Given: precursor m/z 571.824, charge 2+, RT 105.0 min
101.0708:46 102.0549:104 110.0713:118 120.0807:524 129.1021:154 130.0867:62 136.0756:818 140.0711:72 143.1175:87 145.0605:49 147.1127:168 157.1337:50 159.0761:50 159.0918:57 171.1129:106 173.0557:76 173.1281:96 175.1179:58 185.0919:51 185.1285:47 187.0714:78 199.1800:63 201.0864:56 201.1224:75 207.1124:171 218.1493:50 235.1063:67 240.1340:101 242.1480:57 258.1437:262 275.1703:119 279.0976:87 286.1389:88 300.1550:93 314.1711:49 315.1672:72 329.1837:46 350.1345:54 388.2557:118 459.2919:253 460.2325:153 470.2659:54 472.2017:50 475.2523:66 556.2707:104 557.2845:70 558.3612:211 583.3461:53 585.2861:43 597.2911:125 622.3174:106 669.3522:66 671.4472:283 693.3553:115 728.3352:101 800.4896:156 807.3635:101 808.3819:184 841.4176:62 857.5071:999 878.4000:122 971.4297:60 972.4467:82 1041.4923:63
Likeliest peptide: N[Deamidated]GIGELVALQK (secure)
Mods: deamidation on N1; Formula: C50H87N13O17; Theoretical neutral mass: 1141.6343 Da; Explained intensity: 41%; Bond coverage: 9 of 10; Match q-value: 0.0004; Precursor neutral mass: 1141.633 Da; Stretches of unproven order: N1-G2
Peak annotations:
101.0708 46 imm Q
102.0549 104 imm E
110.0713 118 ?
120.0807 524 ?
129.1021 154 y1-H2O
130.0867 62 y1-NH3
136.0756 818 ?
140.0711 72 ?
143.1175 87 ?
145.0605 49 a2
147.1127 168 y1
157.1337 50 ?
159.0761 50 ?
159.0918 57 ?
171.1129 106 ?
173.0557 76 b2
173.1281 96 ?
175.1179 58 ?
185.0919 51 ?
185.1285 47 ?
187.0714 78 ?
199.1800 63 ?
201.0864 56 ?
201.1224 75 ?
207.1124 171 ?
218.1493 50 ?
235.1063 67 ?
240.1340 101 ?
242.1480 57 ?
258.1437 262 a3
275.1703 119 y2
279.0976 87 ?
286.1389 88 b3
300.1550 93 internal IGE
314.1711 49 ?
315.1672 72 ?
329.1837 46 ?
350.1345 54 ?
388.2557 118 y3
459.2919 253 y4
460.2325 153 ?
470.2659 54 ?
472.2017 50 b5
475.2523 66 ?
556.2707 104 ?
557.2845 70 ?
558.3612 211 y5
583.3461 53 ?
585.2861 43 b6
597.2911 125 ?
622.3174 106 ?
669.3522 66 ?
671.4472 283 y6
693.3553 115 ?
728.3352 101 ?
800.4896 156 y7
807.3635 101 ?
808.3819 184 ?
841.4176 62 ?
857.5071 999 y8
878.4000 122 ?
971.4297 60 ?
972.4467 82 ?
1041.4923 63 ?

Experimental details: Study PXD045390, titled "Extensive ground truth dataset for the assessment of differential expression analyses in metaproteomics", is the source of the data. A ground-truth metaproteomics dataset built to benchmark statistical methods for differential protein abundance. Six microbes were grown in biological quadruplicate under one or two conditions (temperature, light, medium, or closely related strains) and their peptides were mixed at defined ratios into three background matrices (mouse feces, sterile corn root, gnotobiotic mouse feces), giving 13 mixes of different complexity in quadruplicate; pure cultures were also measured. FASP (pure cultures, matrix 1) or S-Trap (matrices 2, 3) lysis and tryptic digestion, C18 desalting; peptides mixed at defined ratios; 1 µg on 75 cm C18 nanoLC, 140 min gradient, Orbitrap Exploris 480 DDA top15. Proteins were proteolysed with trypsin. Instrument and fragmentation method: Orbitrap Exploris 480, HCD.